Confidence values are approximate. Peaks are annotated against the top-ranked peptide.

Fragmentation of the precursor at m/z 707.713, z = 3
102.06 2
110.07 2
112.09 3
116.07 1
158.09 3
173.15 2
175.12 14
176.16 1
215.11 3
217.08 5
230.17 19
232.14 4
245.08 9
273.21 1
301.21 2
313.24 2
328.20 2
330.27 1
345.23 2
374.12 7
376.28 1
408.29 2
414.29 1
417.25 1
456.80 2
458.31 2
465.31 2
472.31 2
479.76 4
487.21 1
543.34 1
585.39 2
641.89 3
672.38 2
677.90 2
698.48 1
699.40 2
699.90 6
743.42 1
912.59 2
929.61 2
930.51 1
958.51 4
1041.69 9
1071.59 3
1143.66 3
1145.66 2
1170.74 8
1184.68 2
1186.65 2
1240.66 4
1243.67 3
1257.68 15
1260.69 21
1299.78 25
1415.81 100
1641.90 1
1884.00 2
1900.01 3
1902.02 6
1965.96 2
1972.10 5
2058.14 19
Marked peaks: 175.12: y(1) +R; 417.25: y(3) +LE; 301.21: b(1) +(+229.16)-A; 414.29: b(2) +L; 543.34: b(3) +E; 672.38: b(4) +E; 743.42: b(5) +A; 158.09: y(1)-NH3; 273.21: a(1); 102.06: imm. E; 112.09: imm. R-NH3; 230.17: tag ion
Putative peptide: (+229.16)-ALEEAM(+15.99)EQK(+229.16)AELER (strong, 90%)
Mods: a TMT 6/10/11-plex tag on the N-terminus, oxidation on M6 and a TMT 6/10/11-plex tag on K9; Calculated monoisotopic mass: 2120.1189 Da; Matched intensity: 13%; Bonds covered: 7 of 13; Neutral mass: 2120.117 Da; Stretches of unproven order: M6-E11, L12-E13

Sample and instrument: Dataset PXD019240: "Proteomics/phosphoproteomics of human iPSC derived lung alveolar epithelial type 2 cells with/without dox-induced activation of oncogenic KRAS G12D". Derived from Homo sapiens. Proteins were subjected to digestion with trypsin. Tandem mass spectra were obtained on Q Exactive HF-X. Where isotope peaks gave a fragment's charge, it was converted to its singly charged m/z.